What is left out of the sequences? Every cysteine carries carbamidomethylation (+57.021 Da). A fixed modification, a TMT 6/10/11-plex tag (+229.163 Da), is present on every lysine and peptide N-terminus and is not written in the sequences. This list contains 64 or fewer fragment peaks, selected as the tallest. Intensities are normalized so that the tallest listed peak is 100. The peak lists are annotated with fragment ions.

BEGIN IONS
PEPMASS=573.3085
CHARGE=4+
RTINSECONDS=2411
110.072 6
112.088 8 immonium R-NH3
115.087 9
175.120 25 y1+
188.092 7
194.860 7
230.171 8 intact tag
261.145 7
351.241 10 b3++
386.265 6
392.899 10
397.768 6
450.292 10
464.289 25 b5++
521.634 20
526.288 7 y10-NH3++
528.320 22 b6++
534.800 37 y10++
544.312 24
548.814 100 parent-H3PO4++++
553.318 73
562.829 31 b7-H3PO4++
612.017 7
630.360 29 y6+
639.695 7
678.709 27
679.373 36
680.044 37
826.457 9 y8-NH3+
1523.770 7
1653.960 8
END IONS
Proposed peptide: GKGPEQS[+79.9663]PQGRPVGTTR [fairly high, 90%]
PTMs: phosphorylation on S7
Formula: C88[13C]8H163N28[15N]2O32P
Theoretical neutral mass: 2289.1996 Da
Precursor error: +2.3 ppm
Intensity explained: 50%
Bond coverage: 6 of 16
From protein: Fibronectin type III domain-containing protein 4 (Fndc4, Q3TR08)
Residues: 203-219
Species: Mus musculus

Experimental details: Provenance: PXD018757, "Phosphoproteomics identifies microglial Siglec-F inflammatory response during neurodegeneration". The sample comes from Mus musculus. The sample: method: TMT labelled, phosphopeptide enrichment, LC-MS/MS. The proteins underwent trypsin digestion. Tandem mass spectra were obtained by HCD.